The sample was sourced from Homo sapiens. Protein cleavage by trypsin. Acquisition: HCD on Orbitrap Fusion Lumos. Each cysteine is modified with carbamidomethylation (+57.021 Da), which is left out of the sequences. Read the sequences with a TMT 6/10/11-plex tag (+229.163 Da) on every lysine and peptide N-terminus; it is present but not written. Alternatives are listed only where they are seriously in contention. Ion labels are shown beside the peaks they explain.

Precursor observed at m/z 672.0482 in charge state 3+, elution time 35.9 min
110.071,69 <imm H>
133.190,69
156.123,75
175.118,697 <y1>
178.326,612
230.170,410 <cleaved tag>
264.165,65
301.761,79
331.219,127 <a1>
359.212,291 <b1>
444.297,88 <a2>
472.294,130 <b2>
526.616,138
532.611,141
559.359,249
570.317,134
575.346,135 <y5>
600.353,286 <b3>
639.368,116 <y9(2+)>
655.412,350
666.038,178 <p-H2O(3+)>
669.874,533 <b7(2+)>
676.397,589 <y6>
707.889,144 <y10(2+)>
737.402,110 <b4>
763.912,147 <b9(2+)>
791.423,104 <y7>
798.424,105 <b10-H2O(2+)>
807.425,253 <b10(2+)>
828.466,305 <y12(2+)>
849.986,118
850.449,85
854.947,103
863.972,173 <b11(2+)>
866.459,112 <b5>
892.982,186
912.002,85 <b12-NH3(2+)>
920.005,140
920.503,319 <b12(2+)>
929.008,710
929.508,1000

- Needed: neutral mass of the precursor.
  Subtract 1.00728 from the m/z and multiply the result by 3: 2013.123 Da.

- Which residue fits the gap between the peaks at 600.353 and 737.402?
  Gap 137.049: histidine (H), residue mass 137.059.

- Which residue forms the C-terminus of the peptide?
  Arginine, written R.

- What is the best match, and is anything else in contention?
    ELQHEKDTSSLLR: 99%